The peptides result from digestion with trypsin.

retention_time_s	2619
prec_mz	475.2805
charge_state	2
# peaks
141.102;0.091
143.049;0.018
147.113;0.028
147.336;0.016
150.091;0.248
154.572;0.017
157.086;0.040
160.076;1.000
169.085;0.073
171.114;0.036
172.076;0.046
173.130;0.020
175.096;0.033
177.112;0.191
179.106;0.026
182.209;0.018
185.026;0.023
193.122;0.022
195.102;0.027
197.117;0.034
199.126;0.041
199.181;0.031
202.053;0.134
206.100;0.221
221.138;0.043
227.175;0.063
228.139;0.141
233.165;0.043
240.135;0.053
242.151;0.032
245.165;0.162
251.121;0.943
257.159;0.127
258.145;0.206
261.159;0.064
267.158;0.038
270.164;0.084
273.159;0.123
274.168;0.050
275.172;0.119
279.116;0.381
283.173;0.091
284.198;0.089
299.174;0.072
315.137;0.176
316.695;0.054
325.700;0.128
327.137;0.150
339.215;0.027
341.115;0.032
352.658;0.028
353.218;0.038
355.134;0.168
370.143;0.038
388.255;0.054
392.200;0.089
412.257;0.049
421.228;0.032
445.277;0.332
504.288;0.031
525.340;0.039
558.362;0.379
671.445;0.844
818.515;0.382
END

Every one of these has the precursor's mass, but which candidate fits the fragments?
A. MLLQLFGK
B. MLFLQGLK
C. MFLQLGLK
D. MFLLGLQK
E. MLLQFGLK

Result: D, MFLLGLQK. Matched b and y ions: 3 for A, 6 for B, 6 for C, 9 for D and 3 for E.

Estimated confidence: 99%
Fragment assignments:
147.113 → y1
275.172 → y2
388.255 → y3
445.277 → y4
558.362 → y5
671.445 → y6
818.515 → y7
279.116 → b2
392.200 → b3
257.159 → y2-H2O
258.145 → y2-NH3
251.121 → a2
171.114 → internal-LG
199.181 → internal-LL-CO
227.175 → internal-LL
233.165 → internal-FL-CO
242.151 → internal-LQ
261.159 → internal-FL
284.198 → internal-LLG
299.174 → internal-GLQ
412.257 → internal-LGLQ